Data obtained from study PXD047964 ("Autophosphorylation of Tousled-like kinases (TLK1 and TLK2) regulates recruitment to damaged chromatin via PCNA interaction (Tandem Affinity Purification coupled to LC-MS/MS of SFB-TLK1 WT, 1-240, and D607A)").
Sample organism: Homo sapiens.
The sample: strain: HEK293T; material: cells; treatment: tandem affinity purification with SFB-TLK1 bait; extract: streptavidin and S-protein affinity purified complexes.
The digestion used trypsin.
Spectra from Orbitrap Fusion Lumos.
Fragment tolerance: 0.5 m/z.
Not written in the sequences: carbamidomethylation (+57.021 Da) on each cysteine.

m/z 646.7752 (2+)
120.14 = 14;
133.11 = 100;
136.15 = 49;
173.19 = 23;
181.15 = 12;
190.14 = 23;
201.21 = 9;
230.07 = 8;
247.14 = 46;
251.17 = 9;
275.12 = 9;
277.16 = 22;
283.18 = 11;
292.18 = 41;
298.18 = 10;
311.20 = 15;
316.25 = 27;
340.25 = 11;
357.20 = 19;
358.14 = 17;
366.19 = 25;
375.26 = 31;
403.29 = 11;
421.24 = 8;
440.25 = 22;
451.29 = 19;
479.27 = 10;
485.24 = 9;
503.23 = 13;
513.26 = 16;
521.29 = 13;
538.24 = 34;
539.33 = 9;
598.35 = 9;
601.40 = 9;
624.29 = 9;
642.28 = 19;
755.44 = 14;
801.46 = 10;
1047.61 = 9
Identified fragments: 133.11 = y1, 190.14 = y2, 247.14 = y3, 375.26 = y4, 538.24 = y5, 201.21 = b2, 316.25 = b3, 479.27 = b4, 755.44 = b6, 230.07 = y3-NH3, 357.20 = y4-H2O, 521.29 = y5-NH3, 298.18 = b3-H2O, 173.19 = a2, 451.29 = a4, 598.35 = a5, 120.14 = imm(F), 136.15 = imm(Y), 539.33 = y5 isotope
Peptide candidates:
- ISDYFEYQGGN, 99%
Modified residues: none | Formula: C58H77N13O21 | Monoisotopic mass: 1291.5357 Da | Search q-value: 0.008 | Taxon: Homo sapiens | Peptide ends: one end was not made by the enzyme